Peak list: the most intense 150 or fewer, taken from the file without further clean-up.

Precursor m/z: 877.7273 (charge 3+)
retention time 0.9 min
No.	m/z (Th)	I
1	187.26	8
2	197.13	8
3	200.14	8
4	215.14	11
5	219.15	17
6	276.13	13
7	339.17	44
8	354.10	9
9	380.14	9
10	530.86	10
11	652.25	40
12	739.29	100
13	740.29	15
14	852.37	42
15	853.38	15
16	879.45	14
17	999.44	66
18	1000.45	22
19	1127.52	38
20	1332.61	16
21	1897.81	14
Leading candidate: FVAFGGDGASYDIGFQFISGC[+57.0215]MER (uncertain)
Neutral mass: 2630.160 Da
Ions assigned:
* 219.15 = a2
* 276.13 = internal FQ
* 652.25 = y5
* 739.29 = y6
* 740.29 = y6 M+1
* 852.37 = y7
* 853.38 = y7 M+1
* 999.44 = y8

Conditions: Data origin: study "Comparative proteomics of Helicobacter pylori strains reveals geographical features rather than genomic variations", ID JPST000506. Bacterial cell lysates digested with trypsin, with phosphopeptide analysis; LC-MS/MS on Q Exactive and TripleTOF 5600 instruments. Sample conditions: organism: Helicobacter pylori. Digestion of the proteins employed trypsin.